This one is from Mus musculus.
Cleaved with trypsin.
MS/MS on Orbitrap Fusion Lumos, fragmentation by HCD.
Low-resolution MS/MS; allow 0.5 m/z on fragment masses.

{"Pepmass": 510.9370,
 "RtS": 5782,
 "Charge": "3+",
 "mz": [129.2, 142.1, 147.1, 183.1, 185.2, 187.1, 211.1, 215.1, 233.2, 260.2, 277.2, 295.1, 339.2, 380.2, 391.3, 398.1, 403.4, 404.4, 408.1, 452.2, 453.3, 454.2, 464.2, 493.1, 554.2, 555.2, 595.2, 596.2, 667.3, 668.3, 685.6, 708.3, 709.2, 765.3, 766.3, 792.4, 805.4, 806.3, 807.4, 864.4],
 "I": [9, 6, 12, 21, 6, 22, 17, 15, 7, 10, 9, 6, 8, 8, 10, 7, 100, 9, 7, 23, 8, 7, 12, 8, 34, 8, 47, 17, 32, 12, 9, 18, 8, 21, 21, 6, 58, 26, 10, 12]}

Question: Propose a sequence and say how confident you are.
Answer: NSHLPSEVLYMLK
P(correct): 99%
Close rivals: none close

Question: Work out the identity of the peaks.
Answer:
554.2 y4
667.3 y5
452.2 b4
765.3 b7
864.4 b8
147.1 y1
668.3 y5 isotope
391.3 y3
260.2 y2
339.2 b3
555.2 y4 isotope
453.3 b4 isotope

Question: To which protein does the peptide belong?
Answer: Patatin-like phospholipase domain-containing protein 6 (Pnpla6, Q3TRM4), residues 163 to 175; it is shared, with other genes numbering 1.

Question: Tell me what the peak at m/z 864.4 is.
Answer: Ion b8 is the peak at m/z 864.4: the first 8 residues (NSHLPSEV), charge 1+.

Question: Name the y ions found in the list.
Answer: y1, y2, y3, y4 and y5.

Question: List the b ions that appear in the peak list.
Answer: b3, b4, b7 and b8.